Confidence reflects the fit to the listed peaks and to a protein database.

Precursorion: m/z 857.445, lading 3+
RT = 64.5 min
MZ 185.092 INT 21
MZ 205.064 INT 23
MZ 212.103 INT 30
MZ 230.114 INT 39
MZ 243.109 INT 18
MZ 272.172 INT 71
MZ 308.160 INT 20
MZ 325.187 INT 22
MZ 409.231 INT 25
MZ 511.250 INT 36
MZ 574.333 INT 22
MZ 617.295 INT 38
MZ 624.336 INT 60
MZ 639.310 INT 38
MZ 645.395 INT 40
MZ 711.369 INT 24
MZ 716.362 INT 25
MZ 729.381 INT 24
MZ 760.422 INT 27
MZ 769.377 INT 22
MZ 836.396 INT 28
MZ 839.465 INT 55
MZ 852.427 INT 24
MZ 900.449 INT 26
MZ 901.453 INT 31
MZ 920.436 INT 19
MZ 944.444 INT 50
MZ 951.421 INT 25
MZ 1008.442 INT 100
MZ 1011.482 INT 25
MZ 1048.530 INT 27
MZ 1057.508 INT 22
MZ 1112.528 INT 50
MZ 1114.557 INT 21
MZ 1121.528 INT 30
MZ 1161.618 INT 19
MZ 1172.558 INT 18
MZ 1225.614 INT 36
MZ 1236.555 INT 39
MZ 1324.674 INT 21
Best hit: QTIAGNALVGSYAVITNQGGM(ox)VHPR [fairly high]
Mods: oxidation on M21; Molecular formula: C110H180N34O35S; Monoisotopic mass: 2569.3071 Da; Share of listed intensity explained: 38%; Backbone bonds with an ion: 10 of 24; Protein match: Eukaryotic translation initiation factor 6 (EIF6A, D8LER7); Location: 19-43; Residues whose order the peaks leave open: Q1-T2, A4-L8, V9-A13, N17-Q18, G19-V22, P24-R25
Marked peaks:
MZ 185.092 INT 21 = ?
MZ 205.064 INT 23 = ?
MZ 212.103 INT 30 = b2-H2O
MZ 230.114 INT 39 = b2
MZ 243.109 INT 18 = int(AGN)
MZ 272.172 INT 71 = y2
MZ 308.160 INT 20 = ?
MZ 325.187 INT 22 = b3-H2O
MZ 409.231 INT 25 = y3
MZ 511.250 INT 36 = ?
MZ 574.333 INT 22 = ?
MZ 617.295 INT 38 = ?
MZ 624.336 INT 60 = ?
MZ 639.310 INT 38 = b7-NH3
MZ 645.395 INT 40 = ?
MZ 711.369 INT 24 = ?
MZ 716.362 INT 25 = ?
MZ 729.381 INT 24 = ?
MZ 760.422 INT 27 = ?
MZ 769.377 INT 22 = y7
MZ 836.396 INT 28 = ?
MZ 839.465 INT 55 = ?
MZ 852.427 INT 24 = ?
MZ 900.449 INT 26 = ?
MZ 901.453 INT 31 = y17++
MZ 920.436 INT 19 = ?
MZ 944.444 INT 50 = ?
MZ 951.421 INT 25 = ?
MZ 1008.442 INT 100 = ?
MZ 1011.482 INT 25 = y9
MZ 1048.530 INT 27 = y10-CH4SO
MZ 1057.508 INT 22 = ?
MZ 1112.528 INT 50 = y10
MZ 1114.557 INT 21 = y22++
MZ 1121.528 INT 30 = ?
MZ 1161.618 INT 19 = y11-CH4SO
MZ 1172.558 INT 18 = ?
MZ 1225.614 INT 36 = y11
MZ 1236.555 INT 39 = ?
MZ 1324.674 INT 21 = y12

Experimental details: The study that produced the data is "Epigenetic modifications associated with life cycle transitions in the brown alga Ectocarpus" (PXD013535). Sample organism: Ectocarpus siliculosus. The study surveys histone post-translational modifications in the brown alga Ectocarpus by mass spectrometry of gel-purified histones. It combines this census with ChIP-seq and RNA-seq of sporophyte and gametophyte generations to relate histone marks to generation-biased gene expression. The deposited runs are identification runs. Conditions of this sample: strain: Ec32; material: histones from isolated nuclei; extract: acid-extracted histones, SDS-PAGE gel band, protease digest. Digestion was done with trypsin. Which instrument and fragmentation? Q Exactive HF-X and HCD.